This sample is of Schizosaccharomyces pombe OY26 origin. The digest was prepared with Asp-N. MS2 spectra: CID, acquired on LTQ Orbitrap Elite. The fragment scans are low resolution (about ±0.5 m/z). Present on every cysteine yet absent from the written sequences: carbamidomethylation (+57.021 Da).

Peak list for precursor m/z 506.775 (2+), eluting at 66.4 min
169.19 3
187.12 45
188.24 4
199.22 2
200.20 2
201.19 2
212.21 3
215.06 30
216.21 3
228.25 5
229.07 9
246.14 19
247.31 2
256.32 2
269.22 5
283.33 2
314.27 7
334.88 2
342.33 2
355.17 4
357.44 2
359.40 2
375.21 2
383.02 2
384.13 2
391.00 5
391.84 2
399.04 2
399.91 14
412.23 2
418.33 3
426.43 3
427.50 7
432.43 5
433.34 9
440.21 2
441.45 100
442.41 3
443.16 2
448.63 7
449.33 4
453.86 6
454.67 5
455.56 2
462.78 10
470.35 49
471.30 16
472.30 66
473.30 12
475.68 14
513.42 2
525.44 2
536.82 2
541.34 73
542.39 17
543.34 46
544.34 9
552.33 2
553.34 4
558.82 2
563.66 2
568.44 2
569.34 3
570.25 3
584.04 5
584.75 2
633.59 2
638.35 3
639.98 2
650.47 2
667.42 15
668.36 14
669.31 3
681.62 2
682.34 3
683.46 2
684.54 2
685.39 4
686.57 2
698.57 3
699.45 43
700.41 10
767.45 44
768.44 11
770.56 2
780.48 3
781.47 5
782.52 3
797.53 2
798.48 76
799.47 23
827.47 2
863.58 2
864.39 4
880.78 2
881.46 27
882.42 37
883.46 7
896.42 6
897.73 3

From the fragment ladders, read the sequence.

The 2+ precursor at m/z 506.775 corresponds to a neutral mass of 1011.535 Da.

Take water plus a proton (19.018) as the start and read the y series from the C-terminus:
y2 246.14: +227.12 = perhaps A + R, or K/Q + V, or L/I + N (order unknown)
y3 375.21: +129.07 = E
y4 472.30: +97.09 = P
y5 543.34: +71.04 = A
y6 699.45: +156.11 = R
y7 798.48: +99.03 = V
From the last y ion up to MH+: 214.06 = perhaps D + V, or L/I + T (order unknown)

b series read N-terminus first; origin at a proton (1.007):
b2 215.06: +214.05 = perhaps D + V, or L/I + T (order unknown)
b3 314.27: +99.21 = V
b4 470.35: +156.08 = R
b5 541.34: +70.99 = A
b6 638.35: +97.01 = P
b7 767.45: +129.10 = E
b8 881.46: +114.01 = N
(MH+ - H2O) less the final b ion: 113.07 = L/I

Partial sequence: {214.05}VRAPENL. Leu and Ile weigh the same, so both are written L.

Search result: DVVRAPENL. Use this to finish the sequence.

214.05: DV, 214.095 by calculation
Peptide mass: 1011.535 Da (calculated).

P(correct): 0.99
Fragment annotation:
| m/z | ion |
|---|---|
| 187.12 | a2 |
| 215.06 | b2 |
| 229.07 | y2-NH3 |
| 246.14 | y2 |
| 314.27 | b3 |
| 375.21 | y3 |
| 399.91 | y7++ |
| 441.45 | b8++ |
| 470.35 | b4 |
| 471.30 | b4 isotope |
| 472.30 | y4 |
| 473.30 | y4 isotope |
| 541.34 | b5 |
| 542.39 | b5 isotope |
| 543.34 | y5 |
| 544.34 | y5 isotope |
| 638.35 | b6 |
| 682.34 | y6-NH3 |
| 699.45 | y6 |
| 700.41 | y6 isotope |
| 767.45 | b7 |
| 768.44 | b7 isotope |
| 780.48 | y7-H2O |
| 781.47 | y7-NH3 |
| 782.52 | y7-NH3 isotope |
| 798.48 | y7 |
| 799.47 | y7 isotope |
| 864.39 | b8-NH3 |
| 881.46 | b8 |